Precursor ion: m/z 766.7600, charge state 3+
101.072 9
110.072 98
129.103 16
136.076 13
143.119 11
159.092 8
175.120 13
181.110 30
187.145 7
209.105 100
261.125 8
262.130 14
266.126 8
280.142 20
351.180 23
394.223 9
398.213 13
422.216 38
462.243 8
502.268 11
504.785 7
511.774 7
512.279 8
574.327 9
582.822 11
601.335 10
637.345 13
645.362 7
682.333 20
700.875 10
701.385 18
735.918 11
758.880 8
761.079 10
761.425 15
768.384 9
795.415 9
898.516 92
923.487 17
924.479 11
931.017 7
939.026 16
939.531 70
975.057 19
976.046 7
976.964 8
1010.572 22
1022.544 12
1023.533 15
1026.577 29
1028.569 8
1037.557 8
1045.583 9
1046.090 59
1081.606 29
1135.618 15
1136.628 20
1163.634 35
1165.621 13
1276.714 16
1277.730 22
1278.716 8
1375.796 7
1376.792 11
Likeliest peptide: HAAAAPYIQVIHQPNLGLSAAR
Conf.: very strong
PTMs: none; Elemental formula: C103H164N32O28; Calculated monoisotopic mass: 2297.2393 Da; Intensity explained: 64%; Protein: Glycosyl transferase (C3Y92_14520, A0A4P6HMF7); Residues: 359-380; Neutral mass: 2297.258 Da; Order not fixed by the main ion series: H1-A2, P6-Y7, P14-L16, G17-A21
Assignments: 101.072 imm Q, 110.072 imm H, 136.076 imm Y, 175.120 y1, 181.110 a2, 209.105 b2, 261.125 internal PY, 262.130 b3-18, 266.126 internal HQ, 280.142 b3, 351.180 b4, 394.223 a5, 398.213 b8^2, 422.216 b5, 462.243 b9^2, 502.268 internal PYIQ, 504.785 y10-18^2, 511.774 b10^2, 512.279 b10^2 isotope, 574.327 y6, 601.335 internal PYIQV, 682.333 b7, 700.875 b13^2, 761.079 p-17^3, 795.415 b8, 898.516 y9, 923.487 b9, 939.026 y17^2, 1022.544 b10, 1026.577 y10, 1045.583 y20^2, 1135.618 b11, 1136.628 b11 isotope, 1163.634 y11, 1276.714 y12, 1375.796 y13, 1376.792 y13 isotope

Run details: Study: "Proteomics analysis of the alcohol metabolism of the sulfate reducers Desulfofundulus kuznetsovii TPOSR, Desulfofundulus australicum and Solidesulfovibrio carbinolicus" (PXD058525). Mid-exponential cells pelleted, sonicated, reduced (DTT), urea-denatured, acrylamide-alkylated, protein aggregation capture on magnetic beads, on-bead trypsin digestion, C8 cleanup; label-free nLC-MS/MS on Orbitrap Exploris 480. Experimental condition: material: cells; genotype: wild type; treatment: electron donor: methanol; dose: 20 mM; medium: sulfate basal medium with cobalt and vitamin B12; time: mid-exponential phase. Proteolytic enzyme: trypsin. Instrument: Orbitrap Exploris 480 (fragmentation by HCD).